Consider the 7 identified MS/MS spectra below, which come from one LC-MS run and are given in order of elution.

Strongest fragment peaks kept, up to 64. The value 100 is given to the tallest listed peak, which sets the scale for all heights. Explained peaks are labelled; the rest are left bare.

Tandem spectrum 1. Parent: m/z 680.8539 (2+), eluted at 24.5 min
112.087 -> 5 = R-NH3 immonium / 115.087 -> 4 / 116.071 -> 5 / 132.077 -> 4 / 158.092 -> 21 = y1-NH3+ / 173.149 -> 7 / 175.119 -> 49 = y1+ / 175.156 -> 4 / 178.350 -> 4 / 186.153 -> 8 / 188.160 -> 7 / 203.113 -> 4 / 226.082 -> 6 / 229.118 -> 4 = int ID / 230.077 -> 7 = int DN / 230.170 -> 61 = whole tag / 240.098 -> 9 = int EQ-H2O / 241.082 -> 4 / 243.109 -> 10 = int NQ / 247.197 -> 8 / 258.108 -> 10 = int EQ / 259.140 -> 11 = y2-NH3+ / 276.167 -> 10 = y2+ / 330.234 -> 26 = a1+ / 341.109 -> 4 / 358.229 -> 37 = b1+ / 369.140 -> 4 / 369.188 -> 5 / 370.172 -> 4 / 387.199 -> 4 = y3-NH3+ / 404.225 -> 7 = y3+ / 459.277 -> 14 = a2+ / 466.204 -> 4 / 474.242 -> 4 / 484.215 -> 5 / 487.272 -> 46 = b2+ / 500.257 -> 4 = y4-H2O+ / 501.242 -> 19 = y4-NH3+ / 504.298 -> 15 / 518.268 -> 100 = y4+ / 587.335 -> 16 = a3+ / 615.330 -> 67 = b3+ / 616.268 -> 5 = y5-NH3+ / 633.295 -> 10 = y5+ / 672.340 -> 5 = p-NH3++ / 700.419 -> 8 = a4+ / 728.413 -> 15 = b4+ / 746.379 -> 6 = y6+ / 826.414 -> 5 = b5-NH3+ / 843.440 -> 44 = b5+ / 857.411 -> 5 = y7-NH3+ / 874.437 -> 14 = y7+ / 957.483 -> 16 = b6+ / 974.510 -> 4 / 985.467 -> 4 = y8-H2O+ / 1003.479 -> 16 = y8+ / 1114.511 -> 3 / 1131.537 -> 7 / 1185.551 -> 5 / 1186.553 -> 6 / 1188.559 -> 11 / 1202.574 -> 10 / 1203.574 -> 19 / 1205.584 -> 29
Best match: [TMT6plex]-QEQIDNQTR
Est. probability: 99%
Mods: a TMT 6/10/11-plex tag on the N-terminus
Calculated mass: 1359.6945 Da
Mass error: -1.0 ppm
Cleavages seen: 8 of 8

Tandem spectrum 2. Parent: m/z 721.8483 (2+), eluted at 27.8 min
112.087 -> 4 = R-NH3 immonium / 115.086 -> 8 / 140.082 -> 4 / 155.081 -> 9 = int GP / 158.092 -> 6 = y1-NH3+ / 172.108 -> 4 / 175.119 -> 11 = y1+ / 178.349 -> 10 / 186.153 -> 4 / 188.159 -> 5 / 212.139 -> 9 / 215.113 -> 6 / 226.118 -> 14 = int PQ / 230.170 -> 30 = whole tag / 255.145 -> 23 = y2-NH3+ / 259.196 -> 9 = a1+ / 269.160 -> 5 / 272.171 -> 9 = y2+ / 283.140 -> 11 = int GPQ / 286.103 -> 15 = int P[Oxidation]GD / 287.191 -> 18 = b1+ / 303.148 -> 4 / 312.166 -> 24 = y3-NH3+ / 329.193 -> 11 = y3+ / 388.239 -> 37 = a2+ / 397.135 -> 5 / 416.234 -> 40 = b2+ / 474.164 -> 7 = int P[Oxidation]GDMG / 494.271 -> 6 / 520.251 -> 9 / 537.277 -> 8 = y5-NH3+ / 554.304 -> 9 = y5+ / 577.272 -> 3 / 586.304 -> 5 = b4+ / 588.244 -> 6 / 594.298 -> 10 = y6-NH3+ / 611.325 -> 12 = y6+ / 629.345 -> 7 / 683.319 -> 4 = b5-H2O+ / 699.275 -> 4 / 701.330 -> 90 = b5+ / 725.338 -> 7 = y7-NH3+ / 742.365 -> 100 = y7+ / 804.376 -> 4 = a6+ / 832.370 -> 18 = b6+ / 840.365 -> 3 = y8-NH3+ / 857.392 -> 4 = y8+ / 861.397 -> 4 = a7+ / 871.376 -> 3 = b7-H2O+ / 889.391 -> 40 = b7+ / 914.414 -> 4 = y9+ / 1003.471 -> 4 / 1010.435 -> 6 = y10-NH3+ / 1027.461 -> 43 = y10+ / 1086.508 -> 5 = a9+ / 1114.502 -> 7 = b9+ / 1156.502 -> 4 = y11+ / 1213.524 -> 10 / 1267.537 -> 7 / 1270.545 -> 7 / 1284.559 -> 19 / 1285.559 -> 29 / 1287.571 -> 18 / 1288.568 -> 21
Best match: [TMT6plex]-GEP[Oxidation]GDMGPQGPR
Est. probability: 99%
Mods: a TMT 6/10/11-plex tag on the N-terminus and oxidation on P3
Calculated mass: 1441.6823 Da
Mass error: -0.2 ppm
Cleavages seen: 10 of 11

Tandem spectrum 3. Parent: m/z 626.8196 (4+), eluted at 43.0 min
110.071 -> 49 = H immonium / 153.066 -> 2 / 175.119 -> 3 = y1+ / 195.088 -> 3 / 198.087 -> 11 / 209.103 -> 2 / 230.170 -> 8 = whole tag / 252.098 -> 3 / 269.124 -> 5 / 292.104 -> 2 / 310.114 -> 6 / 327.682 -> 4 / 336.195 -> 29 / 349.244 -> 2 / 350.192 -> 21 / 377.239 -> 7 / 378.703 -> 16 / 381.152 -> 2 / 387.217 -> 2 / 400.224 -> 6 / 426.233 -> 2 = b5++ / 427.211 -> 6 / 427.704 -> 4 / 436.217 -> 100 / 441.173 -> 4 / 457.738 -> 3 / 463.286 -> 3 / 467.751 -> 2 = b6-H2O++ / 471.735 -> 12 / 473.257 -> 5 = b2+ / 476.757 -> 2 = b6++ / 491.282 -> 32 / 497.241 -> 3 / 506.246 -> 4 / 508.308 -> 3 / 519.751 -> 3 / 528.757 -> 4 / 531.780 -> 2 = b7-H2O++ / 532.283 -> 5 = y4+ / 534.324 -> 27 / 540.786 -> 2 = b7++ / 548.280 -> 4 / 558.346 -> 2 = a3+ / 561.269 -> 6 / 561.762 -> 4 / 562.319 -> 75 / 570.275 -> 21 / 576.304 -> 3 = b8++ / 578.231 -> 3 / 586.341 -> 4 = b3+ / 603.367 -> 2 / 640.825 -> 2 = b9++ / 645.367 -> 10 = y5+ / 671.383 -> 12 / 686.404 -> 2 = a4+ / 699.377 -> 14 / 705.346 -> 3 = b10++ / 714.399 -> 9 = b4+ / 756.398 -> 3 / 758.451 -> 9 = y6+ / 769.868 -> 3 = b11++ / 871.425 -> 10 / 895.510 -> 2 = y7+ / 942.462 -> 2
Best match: [TMT6plex]-ENLQHTQAEEEAHLLTQQR
Est. probability: 99%
Mods: a TMT 6/10/11-plex tag on the N-terminus
Calculated mass: 2503.2618 Da
Mass error: -5.0 ppm
Cleavages seen: 15 of 18

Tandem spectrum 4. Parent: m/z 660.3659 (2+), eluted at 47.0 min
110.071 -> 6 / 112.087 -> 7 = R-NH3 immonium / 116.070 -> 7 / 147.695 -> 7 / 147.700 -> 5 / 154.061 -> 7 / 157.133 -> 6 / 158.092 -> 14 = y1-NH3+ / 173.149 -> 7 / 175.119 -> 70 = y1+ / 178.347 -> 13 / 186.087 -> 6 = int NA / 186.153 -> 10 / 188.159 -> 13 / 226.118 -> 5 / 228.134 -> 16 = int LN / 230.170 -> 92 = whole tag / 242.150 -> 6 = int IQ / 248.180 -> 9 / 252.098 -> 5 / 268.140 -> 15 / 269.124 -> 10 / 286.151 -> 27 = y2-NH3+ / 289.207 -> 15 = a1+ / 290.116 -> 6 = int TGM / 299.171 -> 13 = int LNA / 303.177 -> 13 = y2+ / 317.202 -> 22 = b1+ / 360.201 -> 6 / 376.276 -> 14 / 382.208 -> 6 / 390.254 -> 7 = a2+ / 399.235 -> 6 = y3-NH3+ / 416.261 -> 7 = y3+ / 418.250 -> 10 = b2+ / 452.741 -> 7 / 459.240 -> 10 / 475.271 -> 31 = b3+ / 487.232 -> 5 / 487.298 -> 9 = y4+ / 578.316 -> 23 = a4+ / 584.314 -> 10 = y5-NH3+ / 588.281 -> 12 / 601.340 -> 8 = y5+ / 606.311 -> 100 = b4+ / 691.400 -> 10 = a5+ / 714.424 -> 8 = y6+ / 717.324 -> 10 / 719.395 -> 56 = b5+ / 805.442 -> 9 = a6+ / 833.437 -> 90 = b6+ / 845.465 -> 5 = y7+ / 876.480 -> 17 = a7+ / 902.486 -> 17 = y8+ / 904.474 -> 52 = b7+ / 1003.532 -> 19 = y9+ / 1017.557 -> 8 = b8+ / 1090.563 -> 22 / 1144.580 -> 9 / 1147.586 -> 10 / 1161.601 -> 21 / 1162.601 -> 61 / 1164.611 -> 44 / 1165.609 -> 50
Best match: [TMT6plex]-STGMLNAIQR
Est. probability: 99%
Mods: a TMT 6/10/11-plex tag on the N-terminus
Calculated mass: 1318.7230 Da
Mass error: -4.4 ppm
Cleavages seen: 9 of 9

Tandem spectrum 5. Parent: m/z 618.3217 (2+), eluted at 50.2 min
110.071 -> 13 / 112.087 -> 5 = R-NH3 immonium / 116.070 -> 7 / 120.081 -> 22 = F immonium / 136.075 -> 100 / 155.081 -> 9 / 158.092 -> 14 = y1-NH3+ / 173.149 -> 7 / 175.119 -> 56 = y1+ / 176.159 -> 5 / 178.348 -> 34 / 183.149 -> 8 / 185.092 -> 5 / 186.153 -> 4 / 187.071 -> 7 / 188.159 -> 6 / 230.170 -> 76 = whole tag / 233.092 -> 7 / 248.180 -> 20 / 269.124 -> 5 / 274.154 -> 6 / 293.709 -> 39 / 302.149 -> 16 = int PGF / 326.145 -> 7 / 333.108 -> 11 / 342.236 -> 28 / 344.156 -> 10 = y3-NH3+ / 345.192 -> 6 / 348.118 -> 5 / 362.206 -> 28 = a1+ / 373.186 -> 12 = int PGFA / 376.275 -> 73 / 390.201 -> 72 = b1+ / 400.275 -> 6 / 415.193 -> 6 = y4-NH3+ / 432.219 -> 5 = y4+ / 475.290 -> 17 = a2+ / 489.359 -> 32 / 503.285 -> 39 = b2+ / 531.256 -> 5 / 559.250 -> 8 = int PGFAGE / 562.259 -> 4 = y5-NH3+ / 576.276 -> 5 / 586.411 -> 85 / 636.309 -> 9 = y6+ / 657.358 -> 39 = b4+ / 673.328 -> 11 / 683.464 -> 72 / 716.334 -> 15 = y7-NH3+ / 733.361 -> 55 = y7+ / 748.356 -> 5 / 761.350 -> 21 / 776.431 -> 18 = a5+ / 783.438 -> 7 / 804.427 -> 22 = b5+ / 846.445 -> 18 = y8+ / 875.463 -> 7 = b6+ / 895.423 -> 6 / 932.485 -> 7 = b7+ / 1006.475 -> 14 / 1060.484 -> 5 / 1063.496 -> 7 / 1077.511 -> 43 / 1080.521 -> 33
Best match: [TMT6plex]-C[Carbamidomethyl]LPGFAGER
Est. probability: 99%
Mods: a TMT 6/10/11-plex tag on the N-terminus and carbamidomethylation on C1
Calculated mass: 1234.6331 Da
Mass error: -3.5 ppm
Cleavages seen: 8 of 8

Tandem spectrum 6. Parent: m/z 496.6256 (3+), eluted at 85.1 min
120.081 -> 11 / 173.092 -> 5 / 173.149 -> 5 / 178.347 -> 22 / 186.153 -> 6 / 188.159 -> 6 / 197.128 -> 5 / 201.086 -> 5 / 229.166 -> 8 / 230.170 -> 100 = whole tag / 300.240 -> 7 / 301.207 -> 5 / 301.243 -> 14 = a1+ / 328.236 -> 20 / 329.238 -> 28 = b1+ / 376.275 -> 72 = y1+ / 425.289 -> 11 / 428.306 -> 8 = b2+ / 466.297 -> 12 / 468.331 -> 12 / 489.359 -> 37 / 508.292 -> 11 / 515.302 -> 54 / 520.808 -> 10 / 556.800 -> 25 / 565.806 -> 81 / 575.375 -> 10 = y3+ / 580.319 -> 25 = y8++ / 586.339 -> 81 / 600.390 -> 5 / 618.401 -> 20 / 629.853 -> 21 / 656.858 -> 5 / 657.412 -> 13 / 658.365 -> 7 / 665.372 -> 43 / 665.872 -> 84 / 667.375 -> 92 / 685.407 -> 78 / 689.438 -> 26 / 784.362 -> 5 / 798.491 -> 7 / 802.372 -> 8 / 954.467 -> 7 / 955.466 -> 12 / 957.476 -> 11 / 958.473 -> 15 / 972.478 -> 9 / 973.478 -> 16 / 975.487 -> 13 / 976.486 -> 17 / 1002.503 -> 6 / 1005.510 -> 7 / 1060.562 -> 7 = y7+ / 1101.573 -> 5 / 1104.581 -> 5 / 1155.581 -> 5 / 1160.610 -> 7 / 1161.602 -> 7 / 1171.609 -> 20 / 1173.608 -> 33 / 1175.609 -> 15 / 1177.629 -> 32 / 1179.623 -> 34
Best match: [TMT6plex]-VVDIPC[Carbamidomethyl]QAK[TMT6plex]
Est. probability: 90%
Mods: a TMT 6/10/11-plex tag on the N-terminus, carbamidomethylation on C6 and a TMT 6/10/11-plex tag on K9
Calculated mass: 1486.8583 Da
Mass error: -2.3 ppm
Cleavages seen: 4 of 8

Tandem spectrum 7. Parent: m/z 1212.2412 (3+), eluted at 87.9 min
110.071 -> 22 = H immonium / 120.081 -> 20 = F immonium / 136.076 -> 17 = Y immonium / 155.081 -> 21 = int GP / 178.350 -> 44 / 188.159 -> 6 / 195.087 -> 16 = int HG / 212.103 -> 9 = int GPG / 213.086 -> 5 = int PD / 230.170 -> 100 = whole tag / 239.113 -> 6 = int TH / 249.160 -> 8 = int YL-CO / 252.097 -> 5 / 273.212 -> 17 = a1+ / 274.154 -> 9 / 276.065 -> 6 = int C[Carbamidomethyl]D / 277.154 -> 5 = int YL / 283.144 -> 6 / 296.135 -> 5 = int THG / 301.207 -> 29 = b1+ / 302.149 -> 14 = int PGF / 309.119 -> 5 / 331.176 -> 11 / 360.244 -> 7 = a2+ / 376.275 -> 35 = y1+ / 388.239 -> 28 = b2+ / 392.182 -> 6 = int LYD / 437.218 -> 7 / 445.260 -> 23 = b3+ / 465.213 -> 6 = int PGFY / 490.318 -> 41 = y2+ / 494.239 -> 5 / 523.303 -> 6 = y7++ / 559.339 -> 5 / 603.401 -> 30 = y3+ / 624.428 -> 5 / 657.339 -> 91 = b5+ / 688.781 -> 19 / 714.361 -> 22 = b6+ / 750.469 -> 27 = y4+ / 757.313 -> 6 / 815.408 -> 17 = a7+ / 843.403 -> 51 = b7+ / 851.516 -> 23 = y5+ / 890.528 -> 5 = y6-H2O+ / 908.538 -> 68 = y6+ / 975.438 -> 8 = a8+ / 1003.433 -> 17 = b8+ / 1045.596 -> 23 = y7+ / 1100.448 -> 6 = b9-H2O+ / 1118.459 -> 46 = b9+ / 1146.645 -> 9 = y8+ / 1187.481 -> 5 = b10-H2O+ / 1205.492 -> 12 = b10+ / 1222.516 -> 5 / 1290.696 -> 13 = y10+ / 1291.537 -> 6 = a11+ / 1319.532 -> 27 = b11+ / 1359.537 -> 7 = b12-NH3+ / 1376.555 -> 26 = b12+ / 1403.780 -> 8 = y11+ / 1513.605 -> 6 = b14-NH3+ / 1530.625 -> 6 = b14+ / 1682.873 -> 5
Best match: [TMT6plex]-ASGPDGEC[Carbamidomethyl]DSNGPGFYLYDLGSTHGTFLNK[TMT6plex]
Est. probability: 99%
Mods: a TMT 6/10/11-plex tag on the N-terminus, carbamidomethylation on C8 and a TMT 6/10/11-plex tag on K30
Calculated mass: 3633.7088 Da
Mass error: -1.9 ppm
Cleavages seen: 22 of 29

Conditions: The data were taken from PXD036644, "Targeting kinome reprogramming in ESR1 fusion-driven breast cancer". Species listed for the study: Homo sapiens and Mus musculus. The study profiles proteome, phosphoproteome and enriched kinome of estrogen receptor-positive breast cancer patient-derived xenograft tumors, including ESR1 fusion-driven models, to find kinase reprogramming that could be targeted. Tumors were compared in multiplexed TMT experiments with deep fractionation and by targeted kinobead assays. Sample details: material: patient-derived xenograft tumor; clinical group: ER-positive breast cancer; fraction: 05. Protease for the digest: trypsin. Run on LTQ Orbitrap, fragmented with HCD.